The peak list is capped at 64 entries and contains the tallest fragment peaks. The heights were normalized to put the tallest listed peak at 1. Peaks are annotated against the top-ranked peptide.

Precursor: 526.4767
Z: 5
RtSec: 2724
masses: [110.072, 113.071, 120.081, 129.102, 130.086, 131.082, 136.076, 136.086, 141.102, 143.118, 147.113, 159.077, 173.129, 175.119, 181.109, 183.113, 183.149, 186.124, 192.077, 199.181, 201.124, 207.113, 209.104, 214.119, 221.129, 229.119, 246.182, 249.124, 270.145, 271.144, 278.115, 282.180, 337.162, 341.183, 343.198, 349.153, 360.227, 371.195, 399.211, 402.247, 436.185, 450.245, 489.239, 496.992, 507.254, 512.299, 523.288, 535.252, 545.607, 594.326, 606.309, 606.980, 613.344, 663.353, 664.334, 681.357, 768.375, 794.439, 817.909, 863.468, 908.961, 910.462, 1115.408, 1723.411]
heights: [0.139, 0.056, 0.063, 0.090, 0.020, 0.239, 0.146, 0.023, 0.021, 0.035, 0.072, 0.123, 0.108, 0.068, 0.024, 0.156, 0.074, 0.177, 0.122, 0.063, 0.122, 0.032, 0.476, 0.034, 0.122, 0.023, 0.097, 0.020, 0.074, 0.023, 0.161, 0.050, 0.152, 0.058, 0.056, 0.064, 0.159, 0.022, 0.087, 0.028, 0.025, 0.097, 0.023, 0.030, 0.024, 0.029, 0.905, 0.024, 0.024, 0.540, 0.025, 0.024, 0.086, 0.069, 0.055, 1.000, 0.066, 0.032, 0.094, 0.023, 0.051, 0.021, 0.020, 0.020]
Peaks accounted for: 681.36 (y6), 523.29 (y4), 594.33 (y5), 209.10 (b2), 131.08 (int(SA-CO)), 186.12 (int(NV-CO)), 278.12 (int(YN)), 360.23 (y3), 183.11 (int(LS-H2O)), 337.16 (b3), 136.08 (immonium Y), 110.07 (immonium H), 159.08 (int(SA)), 201.12 (int(LS)), 173.13 (int(LS-CO)), 246.18 (y2), 450.25 (b4), 817.91 (b15(2+)), 129.10 (y1-H2O), 147.11 (y1), 663.35 (y6-H2O), 768.38 (b14(2+)), 349.15 (int(AYN)), 341.18 (y6(2+)), 343.20 (y3-NH3), 664.33 (y6-NH3), 908.96 (b17-H2O(2+)), 214.12 (int(NV)), 794.44 (y7), 436.19 (int(SAYN)), 545.61 (b15(3+)), 181.11 (a2), 863.47 (y8-H2O), 371.20 (b7(2+)), 130.09 (y1-NH3)
Top hit: AHQLPGHLTQEHDAVLSLSAYNVK (99%)
Intensity explained: 81%
Bond coverage: 13 of 23
Source protein: Cerebral cavernous malformations 2 protein (CCM2, Q9BSQ5)
Protein positions: 98-121
Protein's organism: Homo sapiens

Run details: This one is from Homo sapiens. The sample was digested using trypsin. These are HCD spectra.